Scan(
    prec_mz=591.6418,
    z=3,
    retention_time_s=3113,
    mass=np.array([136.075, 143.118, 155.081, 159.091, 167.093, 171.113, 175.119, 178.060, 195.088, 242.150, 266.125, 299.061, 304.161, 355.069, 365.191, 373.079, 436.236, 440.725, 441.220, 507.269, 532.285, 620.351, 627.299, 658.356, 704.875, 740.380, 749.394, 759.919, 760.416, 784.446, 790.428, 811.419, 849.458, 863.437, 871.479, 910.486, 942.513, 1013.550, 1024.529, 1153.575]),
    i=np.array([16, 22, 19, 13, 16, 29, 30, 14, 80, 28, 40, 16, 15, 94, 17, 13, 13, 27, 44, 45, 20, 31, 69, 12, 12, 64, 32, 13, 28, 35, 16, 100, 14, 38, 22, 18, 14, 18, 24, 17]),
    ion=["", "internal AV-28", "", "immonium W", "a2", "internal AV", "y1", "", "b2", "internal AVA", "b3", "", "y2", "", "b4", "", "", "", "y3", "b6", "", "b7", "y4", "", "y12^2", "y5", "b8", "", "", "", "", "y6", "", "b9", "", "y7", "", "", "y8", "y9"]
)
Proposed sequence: GHAVAALENVALWHER
P(correct): 0.99
Chemical formula: C79H121N25O22; Monoisotopic mass: 1771.9118 Da; Mass error: -4.6 ppm; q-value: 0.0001; Organism: Synechocystis sp.; Observed mass: 1771.904 Da; Order not shown by the fragments: G1-H2

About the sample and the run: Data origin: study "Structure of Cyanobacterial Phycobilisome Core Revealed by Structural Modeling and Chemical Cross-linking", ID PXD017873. The sample was taken from Synechocystis sp. PCC 6803 substr. GT-S. Protease: trypsin. Mass spectrometer used: Q Exactive HF.